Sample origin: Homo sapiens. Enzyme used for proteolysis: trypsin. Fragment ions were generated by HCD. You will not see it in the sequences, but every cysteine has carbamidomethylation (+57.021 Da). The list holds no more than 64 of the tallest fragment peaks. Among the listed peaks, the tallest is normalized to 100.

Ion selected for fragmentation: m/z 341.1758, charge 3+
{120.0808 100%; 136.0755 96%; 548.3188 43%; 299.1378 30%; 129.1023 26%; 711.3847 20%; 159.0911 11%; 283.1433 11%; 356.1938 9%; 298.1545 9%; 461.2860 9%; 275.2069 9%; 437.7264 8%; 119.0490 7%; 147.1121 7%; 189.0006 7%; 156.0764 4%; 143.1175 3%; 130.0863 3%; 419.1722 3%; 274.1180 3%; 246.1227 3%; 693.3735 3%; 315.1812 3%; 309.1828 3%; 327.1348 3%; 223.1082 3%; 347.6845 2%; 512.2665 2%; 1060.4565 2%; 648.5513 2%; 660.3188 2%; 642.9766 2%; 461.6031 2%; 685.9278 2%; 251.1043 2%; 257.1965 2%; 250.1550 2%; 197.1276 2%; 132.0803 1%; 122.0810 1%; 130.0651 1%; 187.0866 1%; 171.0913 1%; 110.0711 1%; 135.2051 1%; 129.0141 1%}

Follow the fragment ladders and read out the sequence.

Neutral mass 1020.506 Da (precursor m/z 341.1758, 3+).

y-ion series, C-terminus onward, starting at 19.018 (water plus a proton):
y1 147.1121: +128.0943 = K
y2 275.2069: +128.0948 = K
y3 461.2860: +186.0791 = W
y4 548.3188: +87.0328 = S
y5 711.3847: +163.0659 = Y
The last y ion falls 310.13 short of MH+, which corresponds to a gap that could be F + Y

Reading, N- to C-terminus: <gap 310.13>YSWKK (unresolved stretches are given as masses).

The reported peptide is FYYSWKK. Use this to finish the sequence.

The gap of 310.13 is FY, calculated 310.132.
The peptide's calculated mass is 1020.507 Da.

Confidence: 99%
Peak identities:
120.0808	imm. F
136.0755	imm. Y
548.3188	y(4)
299.1378	YY-CO internal
129.1023	y(1)-H2O
711.3847	y(5)
159.0911	imm. W
283.1433	a(2)
356.1938	y(5)^2
461.2860	y(3)
275.2069	y(2)
437.7264	y(6)^2
147.1121	y(1)
130.0863	y(1)-NH3
274.1180	SW internal
246.1227	SW-CO internal
693.3735	y(5)-H2O
315.1812	WK internal
327.1348	YY internal
223.1082	YS-CO internal
347.6845	y(5)-NH3^2
251.1043	YS internal
257.1965	y(2)-H2O